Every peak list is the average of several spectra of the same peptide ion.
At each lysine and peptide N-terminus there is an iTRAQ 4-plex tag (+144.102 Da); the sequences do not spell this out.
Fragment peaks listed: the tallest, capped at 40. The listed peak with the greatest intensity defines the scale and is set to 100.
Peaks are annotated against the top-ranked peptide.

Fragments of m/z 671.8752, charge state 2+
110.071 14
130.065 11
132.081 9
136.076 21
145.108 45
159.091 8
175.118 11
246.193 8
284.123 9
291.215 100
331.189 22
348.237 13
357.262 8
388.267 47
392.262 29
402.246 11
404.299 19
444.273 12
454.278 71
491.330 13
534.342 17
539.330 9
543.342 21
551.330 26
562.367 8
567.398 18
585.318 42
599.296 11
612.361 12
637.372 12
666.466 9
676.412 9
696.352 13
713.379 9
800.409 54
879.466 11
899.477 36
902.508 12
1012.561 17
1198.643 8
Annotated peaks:
m/z 291.215: y1+
m/z 454.278: y2+
m/z 585.318: y3+
m/z 713.379: y4+
m/z 800.409: y5+
m/z 899.477: y6+
m/z 1012.561: y7+
m/z 331.189: b1+
m/z 444.273: b2+
m/z 543.342: b3+
m/z 696.352: y4-NH3+
m/z 612.361: b4-H2O+
m/z 136.076: Imm-Y
m/z 159.091: Imm-W
m/z 145.108: intact tag
Potential peptides: {"WIVSQMYK": "secure"}
Formula: C58[13C]6H99N13[15N]2O14S; Calculated mass: 1341.7359 Da; Explained intensity: 58%; Bonds covered: 7 of 7

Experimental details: The sample originates from Plasmodium falciparum. The method of fragmentation was HCD.